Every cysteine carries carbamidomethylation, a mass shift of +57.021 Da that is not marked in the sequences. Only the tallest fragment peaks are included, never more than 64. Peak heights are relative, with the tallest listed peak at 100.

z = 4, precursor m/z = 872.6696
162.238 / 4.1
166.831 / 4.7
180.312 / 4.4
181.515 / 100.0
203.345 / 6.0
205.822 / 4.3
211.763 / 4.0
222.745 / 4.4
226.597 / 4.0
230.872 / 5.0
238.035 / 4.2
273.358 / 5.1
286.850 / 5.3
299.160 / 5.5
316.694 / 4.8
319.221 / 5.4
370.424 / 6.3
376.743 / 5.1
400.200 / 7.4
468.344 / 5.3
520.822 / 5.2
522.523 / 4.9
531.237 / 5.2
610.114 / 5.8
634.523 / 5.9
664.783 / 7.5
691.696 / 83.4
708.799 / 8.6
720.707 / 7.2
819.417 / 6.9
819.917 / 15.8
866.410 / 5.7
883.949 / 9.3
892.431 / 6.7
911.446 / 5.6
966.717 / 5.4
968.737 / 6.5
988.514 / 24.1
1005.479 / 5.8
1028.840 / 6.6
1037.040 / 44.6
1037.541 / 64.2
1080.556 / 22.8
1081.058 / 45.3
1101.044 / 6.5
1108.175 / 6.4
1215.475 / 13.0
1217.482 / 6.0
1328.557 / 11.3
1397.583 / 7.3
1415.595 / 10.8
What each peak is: 819.42 y15^2+, 988.51 y18^2+ +PIQ, 1037.04 y19^2+ +P, 691.70 y19^3+, 1080.56 y20^2+ +S, 720.71 y20^3+, 400.20 b3 +VYH, 531.24 b4 +M, 1215.48 b11, 1328.56 b12 +L, 664.78 b12^2+, 1415.60 b13 +S, 1397.58 b13-H2O, 1037.54 y19^2+ iso1, 1081.06 y20^2+ iso1
Top candidate: VYHMPGDNDDALSPPIQPERPDGNLDAEVVAR
Conf.: low, 60%
Next best: -
Neutral mass: 3486.649 Da

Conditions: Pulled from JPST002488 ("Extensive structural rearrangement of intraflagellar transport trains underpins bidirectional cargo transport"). The sample originates from Chlamydomonas reinhardtii. Sample details: strain: CC-4422 (dhc1b-3, mt+); genotype: dhc1b-3 temperature-sensitive dynein-2 heavy chain mutant; material: cilia; treatment: 34 °C for 10 hours, in situ DSSO cross-linking; medium: Tris-acetate-phosphate (TAP); extract: DSSO cross-linked peptides, size exclusion chromatography fraction; fraction: SEC B2. Enzyme used for proteolysis: trypsin. The data come from Orbitrap Eclipse.